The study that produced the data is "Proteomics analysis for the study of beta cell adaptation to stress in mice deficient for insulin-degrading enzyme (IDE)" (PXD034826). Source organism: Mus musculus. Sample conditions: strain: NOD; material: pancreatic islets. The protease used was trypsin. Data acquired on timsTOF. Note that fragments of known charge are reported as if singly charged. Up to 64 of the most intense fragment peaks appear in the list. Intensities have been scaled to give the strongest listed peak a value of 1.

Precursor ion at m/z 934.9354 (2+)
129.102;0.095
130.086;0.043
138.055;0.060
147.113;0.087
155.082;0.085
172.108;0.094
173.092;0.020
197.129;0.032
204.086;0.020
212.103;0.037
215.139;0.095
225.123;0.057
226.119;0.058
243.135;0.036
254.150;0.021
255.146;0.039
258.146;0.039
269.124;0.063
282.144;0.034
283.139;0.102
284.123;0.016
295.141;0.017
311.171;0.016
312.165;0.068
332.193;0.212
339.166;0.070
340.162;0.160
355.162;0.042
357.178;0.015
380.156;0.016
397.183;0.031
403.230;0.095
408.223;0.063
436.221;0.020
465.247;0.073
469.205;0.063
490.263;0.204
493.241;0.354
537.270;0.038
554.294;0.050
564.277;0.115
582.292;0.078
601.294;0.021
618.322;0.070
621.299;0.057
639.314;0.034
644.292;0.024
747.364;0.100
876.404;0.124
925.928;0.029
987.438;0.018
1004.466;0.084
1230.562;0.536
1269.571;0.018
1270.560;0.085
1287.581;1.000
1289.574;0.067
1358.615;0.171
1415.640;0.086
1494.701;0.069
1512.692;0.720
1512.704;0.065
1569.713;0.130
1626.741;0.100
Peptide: ELGGPGAGPEQEEQSAGQK - 99%
PTMs: none | Monoisotopic mass: 1867.8548 Da | Backbone bonds with an ion: 15 of 18 | Protein match: Hypoxia up-regulated protein 1 (Hyou1, Q9JKR6) | Species: Mus musculus | Specificity: one end was not made by the enzyme | Order not fixed by the main ion series: E1-L2, P9-E10, G17-Q18
Explained peaks:
129.102;0.095 y1-H2O
130.086;0.043 y1-NH3
138.055;0.060 n/a
147.113;0.087 y1
155.082;0.085 internal GP
172.108;0.094 n/a
173.092;0.020 n/a
197.129;0.032 n/a
204.086;0.020 n/a
212.103;0.037 internal GGP
215.139;0.095 a2
225.123;0.057 b2-H2O
226.119;0.058 internal PGA
243.135;0.036 b2
254.150;0.021 n/a
255.146;0.039 n/a
258.146;0.039 y2-NH3
269.124;0.063 internal GGPG
282.144;0.034 b3-H2O
283.139;0.102 internal GPGA
284.123;0.016 internal GPE
295.141;0.017 n/a
311.171;0.016 n/a
312.165;0.068 n/a
332.193;0.212 y3
339.166;0.070 b4-H2O
340.162;0.160 n/a
355.162;0.042 internal PEQ
357.178;0.015 b4
380.156;0.016 n/a
397.183;0.031 n/a
403.230;0.095 y4
408.223;0.063 n/a
436.221;0.020 b5-H2O
465.247;0.073 n/a
469.205;0.063 n/a
490.263;0.204 y5
493.241;0.354 b6-H2O
537.270;0.038 n/a
554.294;0.050 a7
564.277;0.115 b7-H2O
582.292;0.078 b7
601.294;0.021 y6-NH3
618.322;0.070 y6
621.299;0.057 b8-H2O
639.314;0.034 b8
644.292;0.024 y12^2
747.364;0.100 y7
876.404;0.124 y8
925.928;0.029 prec-H2O^2
987.438;0.018 y9-NH3
1004.466;0.084 y9
1230.562;0.536 y11
1269.571;0.018 y12-H2O
1270.560;0.085 y12-NH3
1287.581;1.000 y12
1289.574;0.067 n/a
1358.615;0.171 y13
1415.640;0.086 y14
1494.701;0.069 n/a
1512.692;0.720 y15
1512.704;0.065 n/a
1569.713;0.130 y16
1626.741;0.100 y17